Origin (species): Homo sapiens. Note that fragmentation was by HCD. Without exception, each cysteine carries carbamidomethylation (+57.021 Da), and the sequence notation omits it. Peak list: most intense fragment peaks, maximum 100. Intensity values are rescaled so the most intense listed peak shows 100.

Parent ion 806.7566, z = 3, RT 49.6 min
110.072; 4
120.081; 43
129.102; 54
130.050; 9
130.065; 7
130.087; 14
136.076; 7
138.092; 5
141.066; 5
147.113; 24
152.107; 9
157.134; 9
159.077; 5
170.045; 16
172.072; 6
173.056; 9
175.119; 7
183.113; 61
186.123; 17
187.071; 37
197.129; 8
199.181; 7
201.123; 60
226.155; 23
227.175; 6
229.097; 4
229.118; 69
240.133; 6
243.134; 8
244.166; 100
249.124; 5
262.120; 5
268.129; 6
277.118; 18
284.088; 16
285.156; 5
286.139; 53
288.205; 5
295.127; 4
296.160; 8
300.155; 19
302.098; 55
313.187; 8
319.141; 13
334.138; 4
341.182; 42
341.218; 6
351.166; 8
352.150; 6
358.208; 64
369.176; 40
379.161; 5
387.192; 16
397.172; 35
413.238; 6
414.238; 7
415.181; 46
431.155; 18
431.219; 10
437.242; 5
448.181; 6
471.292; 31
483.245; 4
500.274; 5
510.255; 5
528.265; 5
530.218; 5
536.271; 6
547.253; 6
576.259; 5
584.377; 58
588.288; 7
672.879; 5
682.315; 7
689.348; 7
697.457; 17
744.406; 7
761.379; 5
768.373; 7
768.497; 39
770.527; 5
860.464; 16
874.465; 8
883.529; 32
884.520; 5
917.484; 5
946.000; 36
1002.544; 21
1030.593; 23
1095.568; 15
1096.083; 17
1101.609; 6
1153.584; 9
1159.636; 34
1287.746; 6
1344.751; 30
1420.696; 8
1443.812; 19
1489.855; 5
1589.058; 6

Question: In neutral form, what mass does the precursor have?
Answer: With 1.00728 as the proton mass, (m/z − 1.00728) × 3 = 2417.248 Da.

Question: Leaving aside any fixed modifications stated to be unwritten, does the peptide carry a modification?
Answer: None to report.

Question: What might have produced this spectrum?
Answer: LDGEIGNFEVGKEFDAILINPK [near certain]

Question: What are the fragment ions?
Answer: y1+ = 147.113, y2+ = 244.166, y3+ = 358.208, y4+ = 471.292, y5+ = 584.377, y6+ = 697.457, y7+ = 768.497, y8+ = 883.529, y9+ = 1030.593, y10+ = 1159.636, y12+ = 1344.751, y12++ = 672.879, y13+ = 1443.812, y15++ = 860.464, y16++ = 917.484, y17++ = 946.000, y18++ = 1002.544, y20++ = 1095.568, b2+ = 229.118, b3+ = 286.139, b4+ = 415.181, b5+ = 528.265, b14++ = 768.373, y1-H2O+ = 129.102, y1-NH3+ = 130.087, y2-H2O+ = 226.155, y3-NH3+ = 341.182, b3-H2O+ = 268.129, b4-H2O+ = 397.172, b5-H2O+ = 510.255, a2+ = 201.123, a5+ = 500.274, GE-CO internal = 159.077, GN internal = 172.072, DG internal = 173.056, GK internal = 186.123, GE internal = 187.071, IL-CO internal = 199.181, IL internal = 227.175, EI internal = 243.134, FE-CO internal = 249.124, NF internal = 262.120, FE internal = 277.118, DGE-H2O internal = 284.088, IGN internal = 285.156, GEI internal = 300.155, DGE internal = 302.098, GNF internal = 319.141, FDA internal = 334.138, LIN internal = 341.218, DAIL internal = 413.238, EVGK internal = 414.238, GNFE internal = 448.181, immonium F = 120.081

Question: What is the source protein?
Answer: Guanine deaminase (GDA, Q9Y2T3), residues 382 to 403.

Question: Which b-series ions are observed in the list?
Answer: b2, b3, b4, b5 and b14.